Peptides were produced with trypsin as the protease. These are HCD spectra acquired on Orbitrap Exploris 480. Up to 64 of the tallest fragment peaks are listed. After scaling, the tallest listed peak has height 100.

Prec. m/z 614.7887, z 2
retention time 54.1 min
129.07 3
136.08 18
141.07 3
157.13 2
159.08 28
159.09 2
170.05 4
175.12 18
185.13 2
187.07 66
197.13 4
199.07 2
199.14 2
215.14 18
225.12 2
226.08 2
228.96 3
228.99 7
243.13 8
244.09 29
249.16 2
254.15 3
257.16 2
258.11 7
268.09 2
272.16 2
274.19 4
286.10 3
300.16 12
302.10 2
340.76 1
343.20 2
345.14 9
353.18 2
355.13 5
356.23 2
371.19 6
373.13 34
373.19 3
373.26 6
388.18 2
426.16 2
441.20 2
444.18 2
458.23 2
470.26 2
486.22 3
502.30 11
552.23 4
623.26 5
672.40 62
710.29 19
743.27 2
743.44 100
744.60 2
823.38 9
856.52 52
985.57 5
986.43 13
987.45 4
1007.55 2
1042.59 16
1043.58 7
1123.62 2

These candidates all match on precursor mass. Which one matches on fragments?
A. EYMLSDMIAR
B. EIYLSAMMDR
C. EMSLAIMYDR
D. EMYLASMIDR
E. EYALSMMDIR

EIYLSAMMDR, labeled B.

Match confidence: 0.99
What each peak is:
Y immonium 136.08
y1 175.12
a2 215.14
b2-H2O 225.12
b2 243.13
b3-H2O 388.18
y4 552.23
y5 623.26
y6 710.29
y7 823.38
y8 986.43